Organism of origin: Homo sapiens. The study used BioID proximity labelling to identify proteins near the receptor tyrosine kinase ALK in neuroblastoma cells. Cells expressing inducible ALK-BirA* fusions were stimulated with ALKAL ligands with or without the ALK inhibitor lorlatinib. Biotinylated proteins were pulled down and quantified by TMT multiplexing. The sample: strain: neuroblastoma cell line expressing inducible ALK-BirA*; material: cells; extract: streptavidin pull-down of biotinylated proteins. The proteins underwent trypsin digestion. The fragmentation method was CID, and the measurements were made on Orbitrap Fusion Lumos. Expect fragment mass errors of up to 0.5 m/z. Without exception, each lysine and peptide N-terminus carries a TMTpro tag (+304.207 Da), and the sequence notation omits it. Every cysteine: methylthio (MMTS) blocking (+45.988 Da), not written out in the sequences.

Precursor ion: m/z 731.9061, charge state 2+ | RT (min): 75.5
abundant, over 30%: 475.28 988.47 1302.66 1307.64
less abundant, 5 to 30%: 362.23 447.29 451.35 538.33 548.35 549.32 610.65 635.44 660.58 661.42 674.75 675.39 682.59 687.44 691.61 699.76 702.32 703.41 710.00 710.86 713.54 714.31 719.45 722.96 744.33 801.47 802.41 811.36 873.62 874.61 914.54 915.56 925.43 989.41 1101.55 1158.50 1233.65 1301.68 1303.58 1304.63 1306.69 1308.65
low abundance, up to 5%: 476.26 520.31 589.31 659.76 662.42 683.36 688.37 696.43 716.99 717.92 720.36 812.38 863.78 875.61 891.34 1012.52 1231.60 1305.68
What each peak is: 362.23 b1, 447.29 a2, 451.35 y1, 475.28 b2, 476.26 b2 isotope, 520.31 y2-H2O, 538.33 y2, 687.44 y3, 688.37 y3 isotope, 719.45 b4, 720.36 b4 isotope, 722.96 precursor-H2O++, 744.33 y4, 891.34 y5, 925.43 b6, 988.47 y6, 989.41 y6 isotope, 1012.52 b7, 1101.55 y7
Interpretation: GLPFGCSK 99%
Modified residues: only the fixed ones; Formula: C53[13C]14H109N11[15N]4O16S2; Observed mass: 1461.798 Da; Stretches of unproven order: none